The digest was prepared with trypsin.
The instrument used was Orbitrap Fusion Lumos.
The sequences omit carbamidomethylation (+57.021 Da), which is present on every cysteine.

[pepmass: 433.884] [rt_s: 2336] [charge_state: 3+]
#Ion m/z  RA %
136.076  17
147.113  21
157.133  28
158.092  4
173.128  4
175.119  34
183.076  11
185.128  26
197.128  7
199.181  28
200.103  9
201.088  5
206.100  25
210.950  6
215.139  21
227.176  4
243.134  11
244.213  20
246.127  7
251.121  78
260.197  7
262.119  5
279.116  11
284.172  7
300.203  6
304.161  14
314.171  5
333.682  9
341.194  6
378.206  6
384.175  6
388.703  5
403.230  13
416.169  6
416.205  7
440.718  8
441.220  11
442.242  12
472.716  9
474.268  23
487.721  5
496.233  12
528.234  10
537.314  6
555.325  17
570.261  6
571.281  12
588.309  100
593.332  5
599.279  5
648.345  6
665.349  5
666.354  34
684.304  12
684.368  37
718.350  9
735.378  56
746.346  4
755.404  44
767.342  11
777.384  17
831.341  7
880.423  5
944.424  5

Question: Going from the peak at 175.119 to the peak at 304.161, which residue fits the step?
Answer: Difference 129.042, in line with glutamate (E) (residue mass 129.043).

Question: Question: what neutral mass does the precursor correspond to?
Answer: Applying (m/z − 1.00728) × 3 yields 1298.630 Da.

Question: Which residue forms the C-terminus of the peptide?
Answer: That is arginine (R).

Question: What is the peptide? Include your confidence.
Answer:
#1 LLELM[Oxidation]NEHER (confidence 0.99)

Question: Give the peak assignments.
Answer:
y1-NH3: 158.092
y1: 175.119
a2: 199.181
b2: 227.176
y2: 304.161
y6-CH4SO++: 384.175
y6++: 416.169
y7-CH4SO++: 440.718
y3: 441.220
y7++: 472.716
y8-H2O++: 528.234
y4: 570.261
y5: 684.304
y6-CH4SO: 767.342
y6: 831.341
y7-CH4SO: 880.423
y7: 944.424
Likely also present: MFNAVER, 2+, precursor 433.71. Ions: b2 279.116, y3 403.230, y4 474.268, y5 588.309, y6 735.378